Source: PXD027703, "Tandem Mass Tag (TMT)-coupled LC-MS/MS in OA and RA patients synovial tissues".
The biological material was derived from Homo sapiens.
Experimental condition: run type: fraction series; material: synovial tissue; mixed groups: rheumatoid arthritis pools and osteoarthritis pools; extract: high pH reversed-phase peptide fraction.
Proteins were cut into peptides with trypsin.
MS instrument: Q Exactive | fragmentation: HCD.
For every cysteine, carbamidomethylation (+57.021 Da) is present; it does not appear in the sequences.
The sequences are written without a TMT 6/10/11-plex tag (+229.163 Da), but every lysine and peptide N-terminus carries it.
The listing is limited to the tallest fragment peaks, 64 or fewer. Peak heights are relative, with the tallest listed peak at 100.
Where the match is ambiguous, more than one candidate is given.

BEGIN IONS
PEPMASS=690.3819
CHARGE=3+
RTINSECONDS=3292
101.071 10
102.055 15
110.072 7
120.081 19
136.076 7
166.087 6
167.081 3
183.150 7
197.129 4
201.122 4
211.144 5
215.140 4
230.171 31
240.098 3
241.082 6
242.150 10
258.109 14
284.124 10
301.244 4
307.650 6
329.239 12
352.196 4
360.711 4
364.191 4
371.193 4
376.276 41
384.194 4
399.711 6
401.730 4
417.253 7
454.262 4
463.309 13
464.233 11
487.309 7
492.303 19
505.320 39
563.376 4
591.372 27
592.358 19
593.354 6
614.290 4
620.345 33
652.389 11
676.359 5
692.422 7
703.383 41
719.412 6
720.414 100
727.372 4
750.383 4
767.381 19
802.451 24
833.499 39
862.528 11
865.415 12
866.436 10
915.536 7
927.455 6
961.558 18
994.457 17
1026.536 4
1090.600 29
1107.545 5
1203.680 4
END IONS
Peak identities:
* 101.071 = Q immonium
* 102.055 = E immonium
* 136.076 = Y immonium
* 230.171 = whole tag
* 240.098 = QE-H2O internal
* 242.150 = LQ internal
* 258.109 = QE internal
* 301.244 = a_1
* 329.239 = b_1
* 352.196 = y_4-CH4SO^2
* 371.193 = ELQ internal
* 376.276 = y_1
* 384.194 = y_4^2
* 487.309 = y_2-H2O
* 492.303 = b_2
* 505.320 = y_2
* 563.376 = a_3
* 591.372 = b_3
* 620.345 = y_3
* 692.422 = a_4
* 703.383 = y_4-CH4SO
* 720.414 = b_4
* 767.381 = y_4
* 802.451 = y_5-CH4SO
* 833.499 = b_5
* 915.536 = y_6-CH4SO
* 961.558 = b_6
* 1090.600 = b_7
* 1203.680 = b_8
ID: VYVELQELVM[Oxidation]DEK
Conf.: 99%
Mods: oxidation on M10
Chemical formula: C87[13C]8H155N17[15N]2O29S
Precursor mass error: +3.4 ppm
Cleavages seen: 12 of 12
From protein: Band 3 anion transport protein (SLC4A1, P02730)
Species: Homo sapiens